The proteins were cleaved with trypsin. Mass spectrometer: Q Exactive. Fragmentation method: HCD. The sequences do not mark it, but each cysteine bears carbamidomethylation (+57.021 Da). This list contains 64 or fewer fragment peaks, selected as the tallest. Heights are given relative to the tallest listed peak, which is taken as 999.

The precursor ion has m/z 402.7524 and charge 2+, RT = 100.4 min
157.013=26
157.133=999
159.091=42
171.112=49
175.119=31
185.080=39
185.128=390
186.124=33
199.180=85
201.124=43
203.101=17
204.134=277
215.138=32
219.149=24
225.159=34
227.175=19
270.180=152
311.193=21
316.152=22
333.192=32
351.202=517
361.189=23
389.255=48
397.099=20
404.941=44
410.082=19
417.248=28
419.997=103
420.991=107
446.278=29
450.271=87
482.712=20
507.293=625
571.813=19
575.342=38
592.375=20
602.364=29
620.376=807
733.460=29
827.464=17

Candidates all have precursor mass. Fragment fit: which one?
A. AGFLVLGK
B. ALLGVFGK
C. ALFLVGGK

B, namely ALLGVFGK. Compare the matched b and y ions: 2 for A, 7 for B and 4 for C.

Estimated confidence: confident, 99%
Peak annotations: y2 (204.134), y3 (351.202), y4 (450.271), y5 (507.293), y6 (620.376), y7 (733.460), b2 (185.128), y2-H2O (186.124), y3-H2O (333.192), a2 (157.133), internal-LG (171.112), internal-LL-CO (199.180), internal-LL (227.175), internal-LGV (270.180), internal-GVFG (361.189), internal-LGVF (417.248)